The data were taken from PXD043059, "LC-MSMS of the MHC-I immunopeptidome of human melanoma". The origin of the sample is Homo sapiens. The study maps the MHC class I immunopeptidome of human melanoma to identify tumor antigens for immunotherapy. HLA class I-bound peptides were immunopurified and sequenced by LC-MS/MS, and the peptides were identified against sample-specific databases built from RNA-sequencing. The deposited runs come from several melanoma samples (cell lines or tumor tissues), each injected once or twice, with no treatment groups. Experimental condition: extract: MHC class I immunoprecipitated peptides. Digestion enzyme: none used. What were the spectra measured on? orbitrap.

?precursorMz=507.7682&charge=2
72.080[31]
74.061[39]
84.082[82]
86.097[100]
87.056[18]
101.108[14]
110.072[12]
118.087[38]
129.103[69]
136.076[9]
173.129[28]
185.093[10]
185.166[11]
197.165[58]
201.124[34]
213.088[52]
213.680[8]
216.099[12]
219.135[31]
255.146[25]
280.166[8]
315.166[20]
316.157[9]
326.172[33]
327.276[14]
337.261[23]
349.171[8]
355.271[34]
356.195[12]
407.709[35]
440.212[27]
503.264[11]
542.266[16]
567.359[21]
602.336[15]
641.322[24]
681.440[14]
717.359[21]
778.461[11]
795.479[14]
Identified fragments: {"Imm-V": 72.080, "Imm-T": 74.061, "Imm-L/I": 86.097, "Imm-H": 110.072, "y1": 118.087, "a2": 173.129, "b2": 201.124, "y2": 255.146, "b3-H2O": 280.166, "y3": 356.195, "y7^2": 407.709, "y4": 503.264, "y5": 602.336, "y6": 717.359}
Possible identities:
- ISPDVFTHV, 99%
Mods: none
Matched intensity: 39%
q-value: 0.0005
Protein match: Ankyrin repeat and BTB/POZ domain-containing protein 1 (ABTB1, Q969K4)
Residues: 325-333
Neutral mass: 1013.522 Da
Order taken from the database: I1-S2